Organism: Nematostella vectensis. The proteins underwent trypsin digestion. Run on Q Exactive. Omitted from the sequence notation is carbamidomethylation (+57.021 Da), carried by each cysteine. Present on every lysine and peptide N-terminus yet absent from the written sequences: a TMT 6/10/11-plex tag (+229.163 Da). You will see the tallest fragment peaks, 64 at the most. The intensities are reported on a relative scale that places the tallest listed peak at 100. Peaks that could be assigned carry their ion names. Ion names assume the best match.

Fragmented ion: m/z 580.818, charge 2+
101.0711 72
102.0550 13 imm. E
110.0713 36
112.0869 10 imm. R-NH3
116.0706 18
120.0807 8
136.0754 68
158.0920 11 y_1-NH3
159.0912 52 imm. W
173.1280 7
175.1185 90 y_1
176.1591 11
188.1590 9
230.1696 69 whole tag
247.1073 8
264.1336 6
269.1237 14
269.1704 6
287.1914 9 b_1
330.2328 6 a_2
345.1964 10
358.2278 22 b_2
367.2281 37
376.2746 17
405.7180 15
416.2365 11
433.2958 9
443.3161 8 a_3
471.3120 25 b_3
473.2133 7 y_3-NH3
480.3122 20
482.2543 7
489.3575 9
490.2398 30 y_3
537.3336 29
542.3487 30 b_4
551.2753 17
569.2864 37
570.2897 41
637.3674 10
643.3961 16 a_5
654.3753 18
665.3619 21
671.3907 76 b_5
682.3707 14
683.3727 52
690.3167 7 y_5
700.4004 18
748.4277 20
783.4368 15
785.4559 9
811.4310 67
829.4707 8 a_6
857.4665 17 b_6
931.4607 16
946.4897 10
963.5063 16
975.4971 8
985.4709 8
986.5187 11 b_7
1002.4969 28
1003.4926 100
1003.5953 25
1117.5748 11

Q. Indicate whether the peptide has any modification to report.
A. Negative.

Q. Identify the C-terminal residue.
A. That is arginine (R).

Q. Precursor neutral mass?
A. In daltons, 1159.621, from (m/z − 1.00728) × 2.

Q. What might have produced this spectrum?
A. GAIAEWER, 99%

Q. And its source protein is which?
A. Metalloendopeptidase (NEMVEDRAFT_v1g79123, A7RET1), residues 9 to 16.

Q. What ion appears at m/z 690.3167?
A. At m/z 690.3167 the ion is y_5, which denotes the last 5 residues (AEWER), charge 1+.

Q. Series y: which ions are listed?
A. y1, y3 and y5.

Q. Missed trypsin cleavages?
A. No missed sites.